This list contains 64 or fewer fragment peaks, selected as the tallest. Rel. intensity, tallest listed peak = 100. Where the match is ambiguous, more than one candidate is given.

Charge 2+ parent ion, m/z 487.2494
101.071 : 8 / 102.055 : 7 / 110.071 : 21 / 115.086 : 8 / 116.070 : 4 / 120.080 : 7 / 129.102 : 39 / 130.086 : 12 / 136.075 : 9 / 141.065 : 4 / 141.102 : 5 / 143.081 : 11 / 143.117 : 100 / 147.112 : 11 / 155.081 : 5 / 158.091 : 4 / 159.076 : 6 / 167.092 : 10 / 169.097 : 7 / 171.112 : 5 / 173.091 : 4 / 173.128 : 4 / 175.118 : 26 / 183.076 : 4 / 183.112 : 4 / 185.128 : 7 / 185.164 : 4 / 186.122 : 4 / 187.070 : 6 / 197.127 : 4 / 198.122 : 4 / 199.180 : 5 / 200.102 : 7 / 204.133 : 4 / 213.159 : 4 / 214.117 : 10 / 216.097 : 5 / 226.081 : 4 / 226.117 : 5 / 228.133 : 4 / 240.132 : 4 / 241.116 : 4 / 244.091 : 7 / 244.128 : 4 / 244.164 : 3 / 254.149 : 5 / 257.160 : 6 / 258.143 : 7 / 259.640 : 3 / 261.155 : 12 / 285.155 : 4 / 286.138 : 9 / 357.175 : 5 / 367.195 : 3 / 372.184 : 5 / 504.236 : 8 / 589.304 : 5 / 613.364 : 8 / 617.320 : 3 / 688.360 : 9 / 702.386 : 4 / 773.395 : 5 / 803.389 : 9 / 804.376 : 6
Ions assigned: 147.112 [y1+ +K], 261.155 [y2+ +N], 504.236 [y4+ +NE], 617.320 [y5+ +L], 688.360 [y6+ +A], 803.389 [y7+ +D], 171.112 [b1+ +[Carbamidomethyl]-I], 286.138 [b2+ +D], 357.175 [b3+ +A], 129.102 [y1-H2O+], 130.086 [y1-NH3+], 244.128 [y2-NH3+], 372.184 [y3-H2O+], 143.117 [a1+], 258.143 [a2+], 102.055 [immonium E]
Candidates:
1) [Carbamidomethyl]-IDALNENK (fairly high)
PTMs: carbamidomethylation on the N-terminus; Molecular formula: C40H68N12O16; Explained intensity: 45%; Cleavages seen: 6 of 7; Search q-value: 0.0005; From protein: Beta-lactoglobulin (LGB, P02754); Residues: 100-107

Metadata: Digestion was done with trypsin. Acquired on Q Exactive HF with HCD.